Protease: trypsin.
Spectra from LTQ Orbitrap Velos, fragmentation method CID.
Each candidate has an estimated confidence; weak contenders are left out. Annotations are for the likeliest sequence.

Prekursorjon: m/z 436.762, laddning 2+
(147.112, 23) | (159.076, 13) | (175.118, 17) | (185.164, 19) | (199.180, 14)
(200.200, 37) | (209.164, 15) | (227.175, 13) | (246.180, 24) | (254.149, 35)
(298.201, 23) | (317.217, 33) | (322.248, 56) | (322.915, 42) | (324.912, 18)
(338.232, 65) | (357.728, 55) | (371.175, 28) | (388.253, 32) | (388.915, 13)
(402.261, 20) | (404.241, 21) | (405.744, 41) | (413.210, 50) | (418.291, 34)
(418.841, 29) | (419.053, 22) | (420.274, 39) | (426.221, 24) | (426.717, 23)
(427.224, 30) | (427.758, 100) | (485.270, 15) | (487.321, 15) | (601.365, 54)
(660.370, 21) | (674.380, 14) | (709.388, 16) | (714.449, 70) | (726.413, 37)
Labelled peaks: 147.112: y1 | 159.076: b2 | 246.180: y2 | 254.149: b3-H2O | 317.217: y3 | 357.728: y7(2+) | 388.253: y4 | 427.758: prec-H2O(2+) | 485.270: b5 | 487.321: y5 | 601.365: y6 | 709.388: b8-NH3 | 714.449: y7 | 726.413: b8
Candidates, best first:
1) GTLNVAAVK, 99%
Modifications: none; Elemental formula: C38H69N11O12; Calculated monoisotopic mass: 871.5127 Da; Cleavages seen: 7 of 8; Order not fixed by the main ion series: G1-T2